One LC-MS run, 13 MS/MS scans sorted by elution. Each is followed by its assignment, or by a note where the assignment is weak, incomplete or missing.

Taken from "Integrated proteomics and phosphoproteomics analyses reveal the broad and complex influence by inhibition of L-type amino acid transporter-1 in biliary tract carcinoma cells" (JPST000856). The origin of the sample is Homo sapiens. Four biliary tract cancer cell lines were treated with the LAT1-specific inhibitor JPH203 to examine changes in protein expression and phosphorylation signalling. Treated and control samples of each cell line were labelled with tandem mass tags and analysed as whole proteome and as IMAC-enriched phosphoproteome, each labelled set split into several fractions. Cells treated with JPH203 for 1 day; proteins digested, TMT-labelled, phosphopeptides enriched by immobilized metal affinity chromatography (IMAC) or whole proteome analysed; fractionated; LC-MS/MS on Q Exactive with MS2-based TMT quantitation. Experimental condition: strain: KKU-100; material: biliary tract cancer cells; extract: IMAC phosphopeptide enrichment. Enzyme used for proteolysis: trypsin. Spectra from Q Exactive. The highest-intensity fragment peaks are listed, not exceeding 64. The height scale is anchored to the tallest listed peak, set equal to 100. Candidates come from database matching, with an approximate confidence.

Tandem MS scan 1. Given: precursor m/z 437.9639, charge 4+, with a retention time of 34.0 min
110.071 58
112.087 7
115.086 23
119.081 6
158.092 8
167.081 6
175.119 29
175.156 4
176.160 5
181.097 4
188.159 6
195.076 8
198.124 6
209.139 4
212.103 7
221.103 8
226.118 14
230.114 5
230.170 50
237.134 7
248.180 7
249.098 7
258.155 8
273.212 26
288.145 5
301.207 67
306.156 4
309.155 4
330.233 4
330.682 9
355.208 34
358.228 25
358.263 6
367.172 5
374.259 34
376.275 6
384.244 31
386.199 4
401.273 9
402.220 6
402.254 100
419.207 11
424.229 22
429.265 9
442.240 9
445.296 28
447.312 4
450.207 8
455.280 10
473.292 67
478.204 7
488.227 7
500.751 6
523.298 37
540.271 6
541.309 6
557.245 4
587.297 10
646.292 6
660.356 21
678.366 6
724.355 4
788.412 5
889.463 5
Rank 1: [TMT6plex]-ATAPQTQHVS[Phospho]PM[Oxidation]R
Conf.: confident
Monoisotopic mass: 1747.8280 Da
Precursor error: -0.8 ppm
From protein: Elongation factor 1-delta (EEF1D, P29692)
Organism: Homo sapiens
Order not shown by the fragments: P4-S10, P11-M12
Matched peaks: 175.12 is y_1 | 419.21 is y_3 | 301.21 is b_1 | 402.25 is b_2 | 473.29 is b_3 | 158.09 is y_1-17 | 258.16 is y_2-64 | 355.21 is y_3-64 | 488.23 is y_4-98 | 587.30 is y_5-98 | 724.36 is y_6-98 | 384.24 is b_2-18 | 455.28 is b_3-18 | 273.21 is a_1 | 374.26 is a_2 | 445.30 is a_3 | 198.12 is internal-PQ-28 | 209.14 is internal-HV-28 | 212.10 is internal-QT-18 | 226.12 is internal-PQ | 230.11 is internal-QT | 237.13 is internal-HV | 367.17 is internal-TQH | 110.07 is imm(H) | 112.09 is imm(R-17) | 230.17 is cleaved tag

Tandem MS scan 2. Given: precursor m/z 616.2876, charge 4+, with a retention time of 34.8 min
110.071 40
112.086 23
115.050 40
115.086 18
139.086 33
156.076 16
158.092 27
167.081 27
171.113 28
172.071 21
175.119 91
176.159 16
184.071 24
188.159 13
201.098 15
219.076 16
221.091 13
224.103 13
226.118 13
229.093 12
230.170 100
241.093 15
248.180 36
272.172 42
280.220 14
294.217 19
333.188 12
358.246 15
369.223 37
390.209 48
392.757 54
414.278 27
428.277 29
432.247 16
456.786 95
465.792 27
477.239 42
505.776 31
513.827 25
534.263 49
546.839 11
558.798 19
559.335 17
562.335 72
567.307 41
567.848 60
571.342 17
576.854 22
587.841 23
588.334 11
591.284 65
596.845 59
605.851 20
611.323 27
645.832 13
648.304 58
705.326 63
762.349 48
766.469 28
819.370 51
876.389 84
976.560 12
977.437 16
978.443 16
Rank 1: [TMT6plex]-K[TMT6plex]QS[Phospho]AGPNS[Phospho]PTGGGGGGGSGGTR
Conf.: fairly confident
Monoisotopic mass: 2461.1154 Da
Precursor error: +2.4 ppm
From protein: Zinc finger SWIM domain-containing protein 8 (ZSWIM8, A7E2V4)
Organism: Homo sapiens
Order not shown by the fragments: S3-G5, P6-N7, S8-P9, G20-T21
Matched peaks: 175.12 is y_1 | 333.19 is y_3 | 390.21 is y_4 | 477.24 is y_5 | 534.26 is y_6 | 591.28 is y_7 | 648.30 is y_8 | 705.33 is y_9 | 762.35 is y_10 | 819.37 is y_11 | 876.39 is y_12 | 977.44 is y_13 | 294.22 is b_1^2 | 358.25 is b_2^2 | 505.78 is b_5^2 | 611.32 is b_7^2 | 158.09 is y_1-17 | 392.76 is b_3-98^2 | 428.28 is b_4-98^2 | 456.79 is b_5-98^2 | 562.34 is b_7-98^2 | 645.83 is b_8-98^2 | 115.05 is internal-GG | 172.07 is internal-GGG | 226.12 is internal-AGP | 229.09 is internal-GGGG | 112.09 is imm(R-17) | 230.17 is cleaved tag | 978.44 is y_13 isotope

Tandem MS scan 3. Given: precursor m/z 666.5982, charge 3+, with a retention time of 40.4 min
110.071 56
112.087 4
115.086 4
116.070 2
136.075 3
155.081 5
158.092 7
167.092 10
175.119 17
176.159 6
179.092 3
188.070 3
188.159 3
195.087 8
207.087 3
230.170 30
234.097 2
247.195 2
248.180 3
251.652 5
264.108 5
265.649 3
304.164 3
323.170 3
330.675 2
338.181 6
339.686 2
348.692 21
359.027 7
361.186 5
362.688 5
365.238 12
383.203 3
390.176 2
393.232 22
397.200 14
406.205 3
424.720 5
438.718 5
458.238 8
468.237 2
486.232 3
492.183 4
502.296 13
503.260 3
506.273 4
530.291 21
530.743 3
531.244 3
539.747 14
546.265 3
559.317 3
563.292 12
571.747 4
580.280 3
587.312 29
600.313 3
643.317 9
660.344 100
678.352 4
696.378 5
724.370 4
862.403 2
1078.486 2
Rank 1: [TMT6plex]-YHGHS[Phospho]M[Oxidation]SDPGVS[Phospho]YR
Conf.: fairly confident
Close rivals: [TMT6plex]-YHGHSM[Oxidation]S[Phospho]DPGVS[Phospho]YR - doubtful
Monoisotopic mass: 1996.7743 Da
Precursor error: -0.8 ppm
Order not shown by the fragments: S5-S12
Matched peaks for the leading candidate: 175.12 is y_1 | 338.18 is y_2 | 393.23 is b_1 | 530.29 is b_2 | 265.65 is b_2^2 | 587.31 is b_3 | 724.37 is b_4 | 362.69 is b_4^2 | 158.09 is y_1-17 | 506.27 is y_4-98 | 563.29 is y_5-98 | 660.34 is y_6-98 | 330.68 is y_6-98^2 | 862.40 is y_8-98 | 397.20 is b_5-98^2 | 571.75 is b_8-98^2 | 365.24 is a_1 | 502.30 is a_2 | 559.32 is a_3 | 696.38 is a_4 | 155.08 is internal-PG | 167.09 is internal-HG-28 | 195.09 is internal-HG | 110.07 is imm(H) | 112.09 is imm(R-17) | 136.08 is imm(Y) | 230.17 is cleaved tag

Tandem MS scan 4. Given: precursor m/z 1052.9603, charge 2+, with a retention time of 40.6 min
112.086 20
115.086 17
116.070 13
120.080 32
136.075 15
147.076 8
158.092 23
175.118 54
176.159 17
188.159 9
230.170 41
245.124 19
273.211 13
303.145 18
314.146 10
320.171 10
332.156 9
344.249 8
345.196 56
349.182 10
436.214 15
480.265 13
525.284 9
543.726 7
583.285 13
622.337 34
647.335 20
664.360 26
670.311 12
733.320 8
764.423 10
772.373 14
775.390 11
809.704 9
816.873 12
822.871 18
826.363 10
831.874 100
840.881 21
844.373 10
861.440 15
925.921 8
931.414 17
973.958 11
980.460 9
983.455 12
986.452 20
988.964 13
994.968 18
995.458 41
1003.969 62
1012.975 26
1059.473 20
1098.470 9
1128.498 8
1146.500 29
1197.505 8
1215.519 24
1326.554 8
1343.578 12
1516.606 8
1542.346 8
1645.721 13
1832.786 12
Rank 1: [TMT6plex]-DYRQS[Phospho]SGASSSSFSSSR
Conf.: fairly confident
Close rivals: [TMT6plex]-DYRQSS[Phospho]GASSSSFSSSR - doubtful
Monoisotopic mass: 2103.9061 Da
Precursor error: -0.0 ppm
From protein: ATP-dependent RNA helicase DDX3X (DDX3X, O00571)
Organism: Homo sapiens
Order not shown by the fragments: Y2-R3, Q4-S5, G7-A8
Matched peaks for the leading candidate: 175.12 is y_1 | 349.18 is y_3 | 436.21 is y_4 | 583.29 is y_5 | 670.31 is y_6 | 844.37 is y_8 | 931.41 is y_9 | 1059.47 is y_11 | 1146.50 is y_12 | 345.20 is b_1 | 664.36 is b_3 | 158.09 is y_1-17 | 245.12 is y_2-17 | 332.16 is y_3-17 | 826.36 is y_8-18 | 1128.50 is y_12-18 | 1215.52 is y_13-98 | 1343.58 is y_14-98 | 831.87 is y_16-98^2 | 647.34 is b_3-17 | 775.39 is b_4-17 | 861.44 is b_5-98 | 480.27 is a_2 | 1003.97 is precursor-98^2 | 320.17 is internal-YR | 112.09 is imm(R-17) | 120.08 is imm(F) | 136.08 is imm(Y) | 230.17 is cleaved tag

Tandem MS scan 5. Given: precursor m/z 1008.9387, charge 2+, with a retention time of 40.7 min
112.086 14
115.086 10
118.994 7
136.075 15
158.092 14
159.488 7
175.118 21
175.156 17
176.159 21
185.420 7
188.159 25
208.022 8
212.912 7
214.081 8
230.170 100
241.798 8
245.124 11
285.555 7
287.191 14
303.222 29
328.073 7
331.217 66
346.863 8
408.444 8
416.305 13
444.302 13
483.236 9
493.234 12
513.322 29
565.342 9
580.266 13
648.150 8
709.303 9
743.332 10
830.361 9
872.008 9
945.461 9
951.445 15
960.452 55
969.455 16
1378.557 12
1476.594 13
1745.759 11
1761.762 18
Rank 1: [TMT6plex]-TLS[Phospho]GSGSGSGSSYSGSSSR
Conf.: leaning
Close rivals: [TMT6plex]-TLSGS[Phospho]GSGSGSSYSGSSSR - doubtful; [TMT6plex]-TLSGSGS[Phospho]GSGSSYSGSSSR - doubtful
From protein: Zinc finger CCCH domain-containing protein 18 (ZC3H18, Q86VM9)
Organism: Homo sapiens
Matched peaks for the leading candidate: 175.12 is y_1 | 493.23 is y_5 | 580.27 is y_6 | 743.33 is y_7 | 830.36 is y_8 | 331.22 is b_1 | 444.30 is b_2 | 158.09 is y_1-17 | 245.12 is y_2-17 | 513.32 is b_3-98 | 303.22 is a_1 | 416.31 is a_2 | 112.09 is imm(R-17) | 136.08 is imm(Y) | 230.17 is cleaved tag

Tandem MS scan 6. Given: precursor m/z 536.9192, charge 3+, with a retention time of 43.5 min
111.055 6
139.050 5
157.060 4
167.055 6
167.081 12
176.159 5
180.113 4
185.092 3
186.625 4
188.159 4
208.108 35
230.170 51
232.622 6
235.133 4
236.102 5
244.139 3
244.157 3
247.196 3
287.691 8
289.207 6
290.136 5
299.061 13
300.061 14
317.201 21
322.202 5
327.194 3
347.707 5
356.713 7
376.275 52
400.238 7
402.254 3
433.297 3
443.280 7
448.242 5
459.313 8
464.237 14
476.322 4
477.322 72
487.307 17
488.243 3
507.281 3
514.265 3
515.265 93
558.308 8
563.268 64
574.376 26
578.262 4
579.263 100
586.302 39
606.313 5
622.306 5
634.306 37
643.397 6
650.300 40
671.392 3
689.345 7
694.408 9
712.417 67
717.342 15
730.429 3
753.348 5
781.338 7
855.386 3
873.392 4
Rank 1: [TMT6plex]-SM[Oxidation]DAMSS[Phospho]PTK[TMT6plex]
Conf.: fairly confident
Monoisotopic mass: 1607.7342 Da
Precursor error: +1.0 ppm
From protein: Microtubule-actin cross-linking factor 1, isoforms 1/2/3/4/5 (MACF1, Q9UPN3)
Organism: Homo sapiens
Order not shown by the fragments: S6-S7
Matched peaks: 376.28 is y_1 | 477.32 is y_2 | 574.38 is y_3 | 287.69 is y_3^2 | 317.20 is b_1 | 464.24 is b_2 | 579.26 is b_3 | 650.30 is b_4 | 781.34 is b_5 | 459.31 is y_2-18 | 643.40 is y_4-98 | 322.20 is y_4-98^2 | 730.43 is y_5-98 | 400.24 is b_2-64 | 515.27 is b_3-64 | 586.30 is b_4-64 | 717.34 is b_5-64 | 289.21 is a_1 | 622.31 is a_4 | 753.35 is a_5 | 230.17 is cleaved tag

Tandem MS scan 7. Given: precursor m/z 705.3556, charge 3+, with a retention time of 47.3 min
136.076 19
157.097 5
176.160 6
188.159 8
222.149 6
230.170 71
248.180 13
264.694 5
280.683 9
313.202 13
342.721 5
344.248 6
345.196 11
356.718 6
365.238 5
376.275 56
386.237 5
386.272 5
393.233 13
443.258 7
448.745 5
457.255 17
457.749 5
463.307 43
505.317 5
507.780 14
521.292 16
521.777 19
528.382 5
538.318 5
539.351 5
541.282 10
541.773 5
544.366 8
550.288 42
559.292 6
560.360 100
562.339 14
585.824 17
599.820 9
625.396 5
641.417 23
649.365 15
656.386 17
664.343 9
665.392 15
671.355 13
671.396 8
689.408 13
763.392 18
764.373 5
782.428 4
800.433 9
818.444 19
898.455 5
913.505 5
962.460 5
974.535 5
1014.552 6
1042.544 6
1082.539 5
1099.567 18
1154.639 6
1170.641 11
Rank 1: [TMT6plex]-RGIS[Phospho]SSNEGVEEPSK[TMT6plex]
Conf.: fairly confident
Monoisotopic mass: 2113.0458 Da
Precursor error: -0.4 ppm
From protein: CDKN2A-interacting protein (CDKN2AIP, Q9NXV6)
Organism: Homo sapiens
Order not shown by the fragments: I3-E8, G9-V10
Matched peaks: 376.28 is y_1 | 463.31 is y_2 | 560.36 is y_3 | 280.68 is y_3^2 | 689.41 is y_4 | 818.44 is y_5 | 974.54 is y_7 | 386.27 is b_1 | 222.15 is b_2^2 | 671.40 is y_4-18 | 800.43 is y_5-18 | 539.35 is b_3-17 | 625.40 is b_4-98 | 313.20 is b_4-98^2 | 356.72 is b_5-98^2 | 913.51 is b_7-98 | 457.26 is b_7-98^2 | 1042.54 is b_8-98 | 521.78 is b_8-98^2 | 1099.57 is b_9-98 | 550.29 is b_9-98^2 | 599.82 is b_10-98^2 | 664.34 is b_11-98^2 | 528.38 is a_3 | 157.10 is internal-GV | 230.17 is cleaved tag

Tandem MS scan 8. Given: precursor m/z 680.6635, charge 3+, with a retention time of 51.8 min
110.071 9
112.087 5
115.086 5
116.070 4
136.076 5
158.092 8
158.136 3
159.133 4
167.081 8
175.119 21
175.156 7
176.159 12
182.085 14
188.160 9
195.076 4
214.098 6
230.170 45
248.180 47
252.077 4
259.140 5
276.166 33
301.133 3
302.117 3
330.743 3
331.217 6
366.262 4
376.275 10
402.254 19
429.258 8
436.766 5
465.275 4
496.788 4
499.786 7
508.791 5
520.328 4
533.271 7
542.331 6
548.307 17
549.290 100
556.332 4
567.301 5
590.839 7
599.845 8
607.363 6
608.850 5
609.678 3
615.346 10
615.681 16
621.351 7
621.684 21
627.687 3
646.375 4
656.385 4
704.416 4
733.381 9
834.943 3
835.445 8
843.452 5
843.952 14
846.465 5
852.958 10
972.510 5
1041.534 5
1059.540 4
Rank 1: [TMT6plex]-TK[TMT6plex]DS[Phospho]GS[Phospho]ISLQETR
Conf.: fairly confident
Close rivals: [TMT6plex]-TK[TMT6plex]DS[Phospho]GSIS[Phospho]LQETR - doubtful
Monoisotopic mass: 2038.9743 Da
Precursor error: -2.8 ppm
From protein: STE20-like serine/threonine-protein kinase (SLK, Q9H2G2)
Organism: Homo sapiens
Order not shown by the fragments: K2-D3, S4-S6, S8-L9, Q10-E11
Matched peaks for the leading candidate: 175.12 is y_1 | 276.17 is y_2 | 533.27 is y_4 | 733.38 is y_6 | 846.47 is y_7 | 331.22 is b_1 | 402.25 is b_3^2 | 158.09 is y_1-17 | 259.14 is y_2-17 | 972.51 is y_9-98 | 436.77 is b_4-98^2 | 465.28 is b_5-98^2 | 112.09 is imm(R-17) | 230.17 is cleaved tag

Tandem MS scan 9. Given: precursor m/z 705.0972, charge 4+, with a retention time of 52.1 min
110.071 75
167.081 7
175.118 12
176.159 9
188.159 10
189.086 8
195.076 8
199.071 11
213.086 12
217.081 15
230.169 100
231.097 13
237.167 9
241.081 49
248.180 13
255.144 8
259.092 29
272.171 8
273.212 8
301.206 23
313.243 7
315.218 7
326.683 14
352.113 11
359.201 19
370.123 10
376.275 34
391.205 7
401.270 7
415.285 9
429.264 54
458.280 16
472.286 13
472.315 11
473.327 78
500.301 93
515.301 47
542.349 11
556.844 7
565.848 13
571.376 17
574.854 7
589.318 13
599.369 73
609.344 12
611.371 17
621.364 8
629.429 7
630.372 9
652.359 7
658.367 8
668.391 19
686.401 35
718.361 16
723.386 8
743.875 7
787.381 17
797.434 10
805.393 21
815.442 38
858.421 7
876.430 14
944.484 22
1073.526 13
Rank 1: [TMT6plex]-AQAVSEEEEEEEGK[TMT6plex]SSS[Phospho]PK[TMT6plex]
Conf.: fairly confident
Close rivals: [TMT6plex]-AQAVSEEEEEEEGK[TMT6plex]SS[Phospho]SPK[TMT6plex] - doubtful; [TMT6plex]-AQAVSEEEEEEEGK[TMT6plex]S[Phospho]SSPK[TMT6plex] - doubtful
Monoisotopic mass: 2816.3573 Da
Precursor error: +0.8 ppm
From protein: ATP-dependent RNA helicase DDX24 (DDX24, Q9GZR7)
Organism: Homo sapiens
Order not shown by the fragments: E11-S17
Matched peaks for the leading candidate: 376.28 is y_1 | 473.33 is y_2 | 237.17 is y_2^2 | 743.88 is y_9^2 | 301.21 is b_1 | 429.26 is b_2 | 500.30 is b_3 | 599.37 is b_4 | 686.40 is b_5 | 815.44 is b_6 | 944.48 is b_7 | 1073.53 is b_8 | 542.35 is y_3-98 | 565.85 is y_7-98^2 | 630.37 is y_8-98^2 | 668.39 is b_5-18 | 797.43 is b_6-18 | 273.21 is a_1 | 401.27 is a_2 | 571.38 is a_4 | 189.09 is internal-SE-28 | 199.07 is internal-SE-18 | 217.08 is internal-SE | 231.10 is internal-EE-28 | 241.08 is internal-EE-18 | 259.09 is internal-EE | 415.29 is internal-GK[TMT6plex] | 230.17 is cleaved tag

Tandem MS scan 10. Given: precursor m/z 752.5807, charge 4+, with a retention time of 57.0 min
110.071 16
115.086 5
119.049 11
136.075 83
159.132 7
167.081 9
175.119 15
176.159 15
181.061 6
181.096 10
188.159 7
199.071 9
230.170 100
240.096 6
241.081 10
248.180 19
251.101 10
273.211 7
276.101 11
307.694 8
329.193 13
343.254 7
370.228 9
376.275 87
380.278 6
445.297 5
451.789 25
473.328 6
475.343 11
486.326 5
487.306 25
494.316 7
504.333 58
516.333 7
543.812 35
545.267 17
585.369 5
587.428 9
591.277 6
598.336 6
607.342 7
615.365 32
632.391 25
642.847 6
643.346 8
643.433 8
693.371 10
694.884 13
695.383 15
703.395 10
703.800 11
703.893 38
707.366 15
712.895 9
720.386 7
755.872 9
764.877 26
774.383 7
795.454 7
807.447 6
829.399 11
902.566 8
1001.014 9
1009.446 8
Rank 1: [TMT6plex]-K[TMT6plex]SLDS[Phospho]DES[Phospho]EDEEDDYQQK[TMT6plex]
Conf.: leaning
Close rivals: [TMT6plex]-K[TMT6plex]SLDS[Phospho]DESEDEEDDY[Phospho]QQK[TMT6plex] - doubtful
From protein: 28 kDa heat- and acid-stable phosphoprotein (PDAP1, Q13442)
Organism: Homo sapiens
Matched peaks for the leading candidate: 376.28 is y_1 | 504.33 is y_2 | 632.39 is y_3 | 795.45 is y_4 | 587.43 is b_1 | 902.57 is b_4 | 451.79 is b_4^2 | 486.33 is y_2-18 | 487.31 is y_2-17 | 615.37 is y_3-17 | 543.81 is b_6-98^2 | 136.08 is imm(Y) | 230.17 is cleaved tag

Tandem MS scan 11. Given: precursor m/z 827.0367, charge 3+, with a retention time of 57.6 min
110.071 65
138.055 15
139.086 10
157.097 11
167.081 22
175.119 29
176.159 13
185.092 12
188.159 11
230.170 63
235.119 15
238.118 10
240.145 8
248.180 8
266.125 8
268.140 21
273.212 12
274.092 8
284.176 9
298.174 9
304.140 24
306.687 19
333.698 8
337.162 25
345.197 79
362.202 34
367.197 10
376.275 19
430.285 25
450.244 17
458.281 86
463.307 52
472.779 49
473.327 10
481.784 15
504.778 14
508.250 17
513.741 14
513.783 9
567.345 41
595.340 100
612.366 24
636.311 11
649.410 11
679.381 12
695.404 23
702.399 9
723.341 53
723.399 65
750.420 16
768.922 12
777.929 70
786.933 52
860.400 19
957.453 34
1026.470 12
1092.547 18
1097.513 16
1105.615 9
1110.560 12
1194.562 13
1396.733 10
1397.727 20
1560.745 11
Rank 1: [TMT6plex]-DLHQPSLS[Phospho]PAS[Phospho]PHSQGFER
Conf.: leaning
Close rivals: [TMT6plex]-DLHQPS[Phospho]LSPAS[Phospho]PHSQGFER - doubtful
From protein: Oxysterol-binding protein-related protein 8 (OSBPL8, Q9BZF1)
Organism: Homo sapiens
Matched peaks for the leading candidate: 175.12 is y_1 | 508.25 is y_4 | 636.31 is y_5 | 723.34 is y_6 | 860.40 is y_7 | 957.45 is y_8 | 345.20 is b_1 | 458.28 is b_2 | 595.34 is b_3 | 298.17 is b_3^2 | 723.40 is b_4 | 362.20 is b_4^2 | 1026.47 is y_9-98 | 513.74 is y_9-98^2 | 1097.51 is y_10-98 | 1194.56 is y_11-98 | 430.29 is a_2 | 567.35 is a_3 | 695.40 is a_4 | 157.10 is internal-PS-28 | 167.08 is internal-PS-18 | 185.09 is internal-PS | 235.12 is internal-PH | 266.13 is internal-HQ | 110.07 is imm(H) | 230.17 is cleaved tag

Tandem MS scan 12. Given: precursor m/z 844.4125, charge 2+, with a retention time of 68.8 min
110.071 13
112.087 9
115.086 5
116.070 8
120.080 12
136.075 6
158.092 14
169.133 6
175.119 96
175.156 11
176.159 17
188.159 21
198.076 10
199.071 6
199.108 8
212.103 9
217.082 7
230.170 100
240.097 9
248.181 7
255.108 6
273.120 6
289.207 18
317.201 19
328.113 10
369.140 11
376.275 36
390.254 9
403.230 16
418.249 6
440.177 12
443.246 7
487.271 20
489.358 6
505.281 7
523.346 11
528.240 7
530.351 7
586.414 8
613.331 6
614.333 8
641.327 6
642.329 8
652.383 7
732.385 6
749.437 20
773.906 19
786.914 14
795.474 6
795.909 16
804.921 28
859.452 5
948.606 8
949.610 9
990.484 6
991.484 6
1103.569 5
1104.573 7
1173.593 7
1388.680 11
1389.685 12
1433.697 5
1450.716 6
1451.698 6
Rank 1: [TMT6plex]-STS[Phospho]LGSNLSELDR
Conf.: fairly confident
Monoisotopic mass: 1686.8029 Da
Precursor error: +4.5 ppm
From protein: Paxillin (PXN, P49023)
Organism: Homo sapiens
Order not shown by the fragments: G5-N7, L8-E10, L11-D12
Matched peaks: 175.12 is y_1 | 403.23 is y_3 | 732.39 is y_6 | 990.48 is y_9 | 1103.57 is y_10 | 317.20 is b_1 | 418.25 is b_2 | 158.09 is y_1-17 | 273.12 is y_2-17 | 487.27 is b_3-98 | 289.21 is a_1 | 390.25 is a_2 | 443.25 is internal-LSEL | 112.09 is imm(R-17) | 230.17 is cleaved tag | 991.48 is y_9 isotope | 1104.57 is y_10 isotope

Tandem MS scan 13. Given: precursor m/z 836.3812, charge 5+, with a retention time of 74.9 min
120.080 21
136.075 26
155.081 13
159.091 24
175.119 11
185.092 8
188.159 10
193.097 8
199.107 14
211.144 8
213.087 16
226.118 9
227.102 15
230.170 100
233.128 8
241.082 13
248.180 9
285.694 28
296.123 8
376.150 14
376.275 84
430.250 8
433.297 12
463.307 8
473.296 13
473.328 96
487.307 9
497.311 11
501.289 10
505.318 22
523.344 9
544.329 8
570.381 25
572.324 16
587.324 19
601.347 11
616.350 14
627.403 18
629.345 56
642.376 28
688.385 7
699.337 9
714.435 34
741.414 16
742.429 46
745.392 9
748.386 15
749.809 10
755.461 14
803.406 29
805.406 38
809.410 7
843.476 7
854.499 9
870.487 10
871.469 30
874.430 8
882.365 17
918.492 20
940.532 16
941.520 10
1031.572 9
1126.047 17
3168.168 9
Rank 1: [TMT6plex]-EAAAGIQWS[Phospho]EEETEDEEEEK[TMT6plex]EVT[Phospho]PESGPPK[TMT6plex]
Conf.: tentative
Close rivals: [TMT6plex]-EAAAGIQWSEEET[Phospho]EDEEEEK[TMT6plex]EVT[Phospho]PESGPPK[TMT6plex] - doubtful; [TMT6plex]-EAAAGIQWS[Phospho]EEET[Phospho]EDEEEEK[TMT6plex]EVTPESGPPK[TMT6plex] - doubtful
From protein: 28S rRNA (cytosine(4447)-C(5))-methyltransferase (NOP2, P46087)
Organism: Homo sapiens
Matched peaks for the leading candidate: 376.28 is y_1 | 473.33 is y_2 | 570.38 is y_3 | 285.69 is y_3^2 | 627.40 is y_4 | 714.44 is y_5 | 843.48 is y_6 | 940.53 is y_7 | 430.25 is b_2 | 501.29 is b_3 | 572.32 is b_4 | 629.35 is b_5 | 742.43 is b_6 | 870.49 is b_7 | 473.30 is a_3 | 544.33 is a_4 | 601.35 is a_5 | 155.08 is internal-GP | 199.11 is internal-PE-28 | 227.10 is internal-PE | 487.31 is internal-EK[TMT6plex] | 616.35 is internal-EEK[TMT6plex] | 745.39 is internal-EEEK[TMT6plex] | 159.09 is imm(W) | 230.17 is cleaved tag